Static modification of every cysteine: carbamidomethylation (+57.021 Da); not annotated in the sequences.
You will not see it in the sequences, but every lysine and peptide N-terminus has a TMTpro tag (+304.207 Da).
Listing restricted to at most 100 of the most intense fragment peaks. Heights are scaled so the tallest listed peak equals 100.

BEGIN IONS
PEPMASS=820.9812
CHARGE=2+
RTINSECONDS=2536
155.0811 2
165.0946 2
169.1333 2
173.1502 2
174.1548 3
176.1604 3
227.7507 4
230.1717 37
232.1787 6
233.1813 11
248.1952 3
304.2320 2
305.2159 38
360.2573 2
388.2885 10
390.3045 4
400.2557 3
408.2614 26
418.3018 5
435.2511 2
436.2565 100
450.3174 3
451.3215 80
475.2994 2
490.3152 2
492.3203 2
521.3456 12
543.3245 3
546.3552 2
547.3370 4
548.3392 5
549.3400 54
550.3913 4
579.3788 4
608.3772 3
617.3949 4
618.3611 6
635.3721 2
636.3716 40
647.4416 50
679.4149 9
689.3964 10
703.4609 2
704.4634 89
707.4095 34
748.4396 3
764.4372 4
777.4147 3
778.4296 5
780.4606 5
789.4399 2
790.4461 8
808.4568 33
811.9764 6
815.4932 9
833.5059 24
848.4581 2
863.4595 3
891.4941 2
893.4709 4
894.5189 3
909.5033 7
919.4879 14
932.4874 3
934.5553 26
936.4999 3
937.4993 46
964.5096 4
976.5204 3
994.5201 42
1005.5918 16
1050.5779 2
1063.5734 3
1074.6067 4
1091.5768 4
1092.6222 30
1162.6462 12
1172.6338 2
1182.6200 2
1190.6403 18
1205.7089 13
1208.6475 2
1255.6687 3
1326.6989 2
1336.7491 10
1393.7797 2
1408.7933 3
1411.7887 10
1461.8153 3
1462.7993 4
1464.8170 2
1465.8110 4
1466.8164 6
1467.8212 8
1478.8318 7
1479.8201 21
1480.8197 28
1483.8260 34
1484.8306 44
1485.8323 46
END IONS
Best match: MISATEGPVK (very strong)
Molecular formula: C60[13C]14H127N13[15N]4O21S; Precursor mass error: +0.9 ppm; Explained intensity: 67%; Bond coverage: 9 of 9; From protein: MTOR-associated protein MEAK7 (MEAK7, Q6P9B6); Species: Homo sapiens; Neutral mass: 1639.948 Da
Marked peaks:
155.0811: int GP
305.2159: cleaved tag
408.2614: a1
436.2565: b1
451.3215: y1
521.3456: a2
549.3400: b2
550.3913: y2
608.3772: a3
618.3611: b3-18
636.3716: b3
647.4416: y3
679.4149: a4
689.3964: b4-18
704.4634: y4
707.4095: b4
780.4606: a5
790.4461: b5-18
808.4568: b5
811.9764: precursor-18^2
815.4932: y5-18
833.5059: y5
909.5033: a6
919.4879: b6-18
934.5553: y6
937.4993: b6
994.5201: b7
1005.5918: y7
1063.5734: a8
1074.6067: y8-18
1091.5768: b8
1092.6222: y8
1162.6462: a9
1172.6338: b9-18
1190.6403: b9
1205.7089: y9

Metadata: The sample derives from Homo sapiens. Recorded for this sample: material: cells. The enzyme used for digestion was trypsin. Peptide fragmentation: HCD.